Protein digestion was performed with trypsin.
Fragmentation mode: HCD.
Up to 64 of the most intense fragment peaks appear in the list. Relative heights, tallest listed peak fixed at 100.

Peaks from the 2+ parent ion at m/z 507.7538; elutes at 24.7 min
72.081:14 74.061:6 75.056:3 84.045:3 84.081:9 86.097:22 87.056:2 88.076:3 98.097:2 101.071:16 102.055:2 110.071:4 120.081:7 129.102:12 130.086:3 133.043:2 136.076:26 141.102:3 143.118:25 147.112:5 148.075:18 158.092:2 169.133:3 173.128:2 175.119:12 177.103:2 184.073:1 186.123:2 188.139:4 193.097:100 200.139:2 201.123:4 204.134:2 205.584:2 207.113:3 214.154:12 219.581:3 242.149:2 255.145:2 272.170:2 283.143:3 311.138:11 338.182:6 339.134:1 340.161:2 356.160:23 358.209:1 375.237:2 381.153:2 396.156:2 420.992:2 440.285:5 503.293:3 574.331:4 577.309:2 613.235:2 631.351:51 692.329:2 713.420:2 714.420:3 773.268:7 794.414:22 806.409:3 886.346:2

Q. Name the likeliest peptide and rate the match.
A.
1. [Carbamidomethyl]-YYGAQTVR: 90%

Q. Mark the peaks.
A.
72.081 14 immonium V
74.061 6 immonium T
75.056 3 unassigned
84.045 3 immonium Q-NH3
84.081 9 unassigned
86.097 22 unassigned
87.056 2 unassigned
88.076 3 unassigned
98.097 2 unassigned
101.071 16 immonium Q
102.055 2 unassigned
110.071 4 unassigned
120.081 7 unassigned
129.102 12 unassigned
130.086 3 unassigned
133.043 2 unassigned
136.076 26 immonium Y
141.102 3 unassigned
143.118 25 unassigned
147.112 5 unassigned
148.075 18 unassigned
158.092 2 y1-NH3
169.133 3 unassigned
173.128 2 internal TV-CO
175.119 12 y1
177.103 2 unassigned
184.073 1 unassigned
186.123 2 unassigned
188.139 4 unassigned
193.097 100 a1
200.139 2 unassigned
201.123 4 internal TV
204.134 2 unassigned
205.584 2 unassigned
207.113 3 unassigned
214.154 12 unassigned
219.581 3 unassigned
242.149 2 unassigned
255.145 2 unassigned
272.170 2 unassigned
283.143 3 unassigned
311.138 11 unassigned
338.182 6 unassigned
339.134 1 unassigned
340.161 2 unassigned
356.160 23 a2
358.209 1 y3-NH3
375.237 2 y3
381.153 2 unassigned
396.156 2 unassigned
420.992 2 unassigned
440.285 5 unassigned
503.293 3 y4
574.331 4 y5
577.309 2 unassigned
613.235 2 unassigned
631.351 51 y6
692.329 2 unassigned
713.420 2 unassigned
714.420 3 unassigned
773.268 7 unassigned
794.414 22 y7
806.409 3 unassigned
886.346 2 unassigned

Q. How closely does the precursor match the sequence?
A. The theoretical m/z is 507.7538, which gives an error of 0.0 ppm.

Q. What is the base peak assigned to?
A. At m/z 193.097 the ion is a1, which denotes the first residue (Y), charge 1+, minus CO.

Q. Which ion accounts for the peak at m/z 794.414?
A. m/z 794.414 is labelled y7, which refers to the last 7 residues (YGAQTVR), charge 1+.

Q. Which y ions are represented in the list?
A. y1, y3, y4, y5, y6 and y7.